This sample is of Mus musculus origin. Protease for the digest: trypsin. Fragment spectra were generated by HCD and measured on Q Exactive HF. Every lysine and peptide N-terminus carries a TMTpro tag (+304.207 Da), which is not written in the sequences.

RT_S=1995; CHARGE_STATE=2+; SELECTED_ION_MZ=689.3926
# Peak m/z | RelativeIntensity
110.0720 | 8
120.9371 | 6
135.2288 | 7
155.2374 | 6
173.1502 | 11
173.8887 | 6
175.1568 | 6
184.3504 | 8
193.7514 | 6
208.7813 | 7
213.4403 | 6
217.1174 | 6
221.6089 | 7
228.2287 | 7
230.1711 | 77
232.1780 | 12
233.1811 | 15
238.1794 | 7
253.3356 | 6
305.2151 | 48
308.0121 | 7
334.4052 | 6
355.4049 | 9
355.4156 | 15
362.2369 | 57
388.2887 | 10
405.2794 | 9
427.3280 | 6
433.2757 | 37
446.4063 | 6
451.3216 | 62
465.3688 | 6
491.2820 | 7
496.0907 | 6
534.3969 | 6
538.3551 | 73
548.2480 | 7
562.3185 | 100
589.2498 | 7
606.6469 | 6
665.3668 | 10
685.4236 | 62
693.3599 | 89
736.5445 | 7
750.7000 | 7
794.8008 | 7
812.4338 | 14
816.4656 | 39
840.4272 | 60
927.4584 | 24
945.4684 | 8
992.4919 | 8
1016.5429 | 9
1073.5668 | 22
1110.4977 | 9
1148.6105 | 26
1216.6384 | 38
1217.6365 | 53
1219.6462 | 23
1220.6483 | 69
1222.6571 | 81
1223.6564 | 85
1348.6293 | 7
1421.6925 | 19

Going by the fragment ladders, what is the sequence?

Precursor at m/z 689.3926 and 2+, hence neutral mass 1376.771 Da.

y series, C-terminal end first, starting from the mass of water plus a proton (19.018):
y1 451.3216: +432.3038 = K(+304.21)
y2 538.3551: +87.0335 = S
y3 685.4236: +147.0685 = F
y4 816.4656: +131.0420 = M
y6 1016.5429: +200.0773 = tentatively A + E, or C + P, order unknown
MH+ minus the last y ion: 361.24 = G with the terminal +304.21

b series from the N-terminal end, starting value H+ (1.007):
b1 362.2369: +361.2296 = G with the terminal +304.21
b2 433.2757: +71.0388 = A
b3 562.3185: +129.0428 = E
b4 693.3599: +131.0414 = M
b5 840.4272: +147.0673 = F
b6 927.4584: +87.0312 = S
Gap from the last b ion to MH+ - H2O: 432.31 = K(+304.21)

The sequence assigned to this spectrum is GAEMFSK, and its computed mass is 1376.762 Da.

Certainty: 99%
Ions assigned: 305.2151 tag ion, 362.2369 b1, 405.2794 a2, 433.2757 b2, 451.3216 y1, 538.3551 y2, 562.3185 b3, 665.3668 a4, 685.4236 y3, 693.3599 b4, 812.4338 a5, 816.4656 y4, 840.4272 b5, 927.4584 b6, 1016.5429 y6